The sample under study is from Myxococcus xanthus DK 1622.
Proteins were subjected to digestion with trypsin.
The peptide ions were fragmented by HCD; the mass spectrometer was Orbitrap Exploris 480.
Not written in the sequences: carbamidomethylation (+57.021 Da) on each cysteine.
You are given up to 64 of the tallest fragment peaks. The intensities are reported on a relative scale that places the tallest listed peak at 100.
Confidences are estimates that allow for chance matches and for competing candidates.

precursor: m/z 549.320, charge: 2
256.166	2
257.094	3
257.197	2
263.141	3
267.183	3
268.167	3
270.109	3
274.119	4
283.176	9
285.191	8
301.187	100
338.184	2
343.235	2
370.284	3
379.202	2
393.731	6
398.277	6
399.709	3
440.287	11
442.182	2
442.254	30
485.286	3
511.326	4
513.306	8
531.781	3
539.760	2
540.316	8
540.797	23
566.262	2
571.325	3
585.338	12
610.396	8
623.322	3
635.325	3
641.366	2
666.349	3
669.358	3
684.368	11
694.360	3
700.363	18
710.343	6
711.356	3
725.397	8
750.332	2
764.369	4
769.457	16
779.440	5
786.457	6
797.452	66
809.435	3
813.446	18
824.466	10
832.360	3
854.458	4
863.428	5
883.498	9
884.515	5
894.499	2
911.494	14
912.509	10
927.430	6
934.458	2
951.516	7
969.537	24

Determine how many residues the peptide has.
The peptide has 12 residues.

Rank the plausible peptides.
KGVLDGGGLPGK, probability 0.99

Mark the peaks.
257.197 is a3 | 267.183 is b3-18 | 268.167 is b3-17 | 283.176 is y3-18 | 285.191 is b3 | 301.187 is y3 | 370.284 is a4 | 398.277 is b4 | 513.306 is b5 | 540.316 is prec-18^2 | 585.338 is y7 | 684.368 is b8 | 700.363 is y8 | 769.457 is a9 | 779.440 is b9-18 | 797.452 is b9 | 813.446 is y9 | 894.499 is b10 | 912.509 is y10 | 969.537 is y11

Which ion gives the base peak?
The signal at m/z 301.187 is annotated y3: the last 3 residues (PGK), charge 1+.

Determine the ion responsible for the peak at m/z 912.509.
m/z 912.509 = y10; the last 10 residues (VLDGGGLPGK), charge 1+.